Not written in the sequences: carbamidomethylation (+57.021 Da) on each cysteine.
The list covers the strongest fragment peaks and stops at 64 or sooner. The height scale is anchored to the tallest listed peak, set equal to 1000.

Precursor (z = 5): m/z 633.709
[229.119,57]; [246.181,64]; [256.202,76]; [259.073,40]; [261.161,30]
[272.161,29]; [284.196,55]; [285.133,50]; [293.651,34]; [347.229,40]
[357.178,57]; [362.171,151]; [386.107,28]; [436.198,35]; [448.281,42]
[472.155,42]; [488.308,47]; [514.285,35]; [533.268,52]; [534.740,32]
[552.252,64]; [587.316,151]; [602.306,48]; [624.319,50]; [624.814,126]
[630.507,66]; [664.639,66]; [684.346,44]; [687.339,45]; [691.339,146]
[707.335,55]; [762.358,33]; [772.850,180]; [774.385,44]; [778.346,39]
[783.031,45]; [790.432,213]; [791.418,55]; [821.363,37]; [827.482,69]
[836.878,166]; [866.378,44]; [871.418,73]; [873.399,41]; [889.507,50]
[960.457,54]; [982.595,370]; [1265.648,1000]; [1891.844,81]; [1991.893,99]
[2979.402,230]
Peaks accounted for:
ion	m/z
y2	246.18
y3	347.23
y4	448.28
y10^2	587.32
b16^3	664.64
y7	790.43
b21^3	873.40
y8	889.51
y16	1891.84
b16	1991.89
y24	2979.40
Peptide: GKWERP[Oxidation]FEVKDTEEEDFHVDQVTTVK
Posterior probability: 30%
Runners-up: GKW[Oxidation]ERPFEVKDTEEEDFHVDQVTTVK (prob. 10%); none of these (prob. 60%)
The doubt is over which residue is modified.

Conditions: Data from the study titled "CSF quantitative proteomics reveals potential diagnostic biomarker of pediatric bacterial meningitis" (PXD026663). The specimen is from Homo sapiens. Label-free proteomics of cerebrospinal fluid from children with bacterial meningitis, viral meningitis and non-infected hospital controls. The aim is to find proteins that distinguish bacterial meningitis from the other groups as diagnostic biomarkers. Proteins were cut into peptides with trypsin. The mass spectrometer was Q Exactive. The peak lists were processed by MaxQuant, which moves fragments of known charge to their 1+ m/z.